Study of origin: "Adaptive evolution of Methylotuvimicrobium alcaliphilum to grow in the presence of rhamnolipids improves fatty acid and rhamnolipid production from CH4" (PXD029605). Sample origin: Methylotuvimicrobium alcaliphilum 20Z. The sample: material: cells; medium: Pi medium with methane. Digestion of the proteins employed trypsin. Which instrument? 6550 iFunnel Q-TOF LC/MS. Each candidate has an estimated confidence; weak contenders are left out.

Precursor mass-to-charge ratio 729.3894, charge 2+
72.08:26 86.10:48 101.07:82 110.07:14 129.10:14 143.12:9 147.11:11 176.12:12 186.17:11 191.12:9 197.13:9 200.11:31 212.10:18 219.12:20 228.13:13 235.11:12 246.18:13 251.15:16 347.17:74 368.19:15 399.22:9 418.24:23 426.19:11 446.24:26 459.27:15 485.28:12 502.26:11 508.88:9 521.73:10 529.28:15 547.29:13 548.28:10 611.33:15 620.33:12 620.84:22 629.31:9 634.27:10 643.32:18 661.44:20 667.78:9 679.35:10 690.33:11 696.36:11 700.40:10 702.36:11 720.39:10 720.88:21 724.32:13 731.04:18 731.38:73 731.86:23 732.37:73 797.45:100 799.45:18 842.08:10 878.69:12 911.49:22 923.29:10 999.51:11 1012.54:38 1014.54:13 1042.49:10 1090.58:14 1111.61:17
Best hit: FAQVTNPPLDSIR
Match confidence: secure
Competing matches: none
PTMs: none | Formula: C65H104N18O20 | Calculated mass: 1456.7674 Da | Intensity explained: 46% | Bonds covered: 6 of 12 | From protein: Glutamate synthase (NADPH) (glt, G4T1W0) | Precursor neutral mass: 1456.764 Da
Peaks accounted for:
imm V	72.08
imm L/I	86.10
imm Q	101.07
a2	191.12
b2	219.12
b3	347.17
a4	418.24
b4	446.24
b5-18	529.28
b5	547.29
y11-18^2	611.33
y11^2	620.33
b6-18	643.32
y6	700.40
prec-18^2	720.39
prec-17^2	720.88
y7	797.45
y8	911.49
y9	1012.54
y10	1111.61
Probably mixed in: NPGVNFTSPGAGIVK [z=2] - b2 212.10, y2 246.18, b4 368.19, b6 629.31, b11 1042.49, y11 1090.58